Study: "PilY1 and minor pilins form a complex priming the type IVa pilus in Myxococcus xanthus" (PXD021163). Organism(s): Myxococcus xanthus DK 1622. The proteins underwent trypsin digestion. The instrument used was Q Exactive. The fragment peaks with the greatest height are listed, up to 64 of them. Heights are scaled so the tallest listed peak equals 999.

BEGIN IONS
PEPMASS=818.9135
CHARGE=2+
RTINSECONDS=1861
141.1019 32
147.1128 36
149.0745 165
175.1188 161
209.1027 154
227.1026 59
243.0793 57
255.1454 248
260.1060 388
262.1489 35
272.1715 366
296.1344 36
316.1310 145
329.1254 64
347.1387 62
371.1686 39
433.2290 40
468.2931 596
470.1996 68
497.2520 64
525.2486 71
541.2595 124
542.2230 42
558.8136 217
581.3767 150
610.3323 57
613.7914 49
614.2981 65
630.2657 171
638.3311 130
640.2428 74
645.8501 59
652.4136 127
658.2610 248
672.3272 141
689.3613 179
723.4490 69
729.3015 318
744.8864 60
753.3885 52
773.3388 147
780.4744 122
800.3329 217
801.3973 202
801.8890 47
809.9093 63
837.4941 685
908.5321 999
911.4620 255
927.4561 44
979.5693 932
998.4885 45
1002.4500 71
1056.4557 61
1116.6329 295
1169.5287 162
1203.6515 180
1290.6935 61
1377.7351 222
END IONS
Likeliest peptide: MQSSSHAAGGAALPVPR
Estimated confidence: high, 99%
Calculated mass: 1635.8151 Da | Precursor error: -1.6 ppm | Explained intensity: 78% | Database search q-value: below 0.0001 | Protein: Cytochrome c oxidase, subunit III (coxC, Q1CZF0) | Protein positions: 1-17
Annotated peaks:
175.12 → y1
209.10 → internal-HA
243.08 → b2-NH3
255.15 → y2-NH3
260.11 → b2
272.17 → y2
296.13 → internal-SHA
329.13 → b3-H2O
347.14 → b3
468.29 → y4
558.81 → y12++
581.38 → y5
630.27 → a6
640.24 → b6-H2O
645.85 → y14++
652.41 → y6
658.26 → b6
689.36 → y15++
723.45 → y7
729.30 → b7
744.89 → y16-NH3++
753.39 → y16++
780.47 → y8
800.33 → b8
809.91 → precursor-H2O++
837.49 → y9
908.53 → y10
979.57 → y11
1056.46 → b12
1116.63 → y12
1169.53 → b13
1203.65 → y13
1290.69 → y14
1377.74 → y15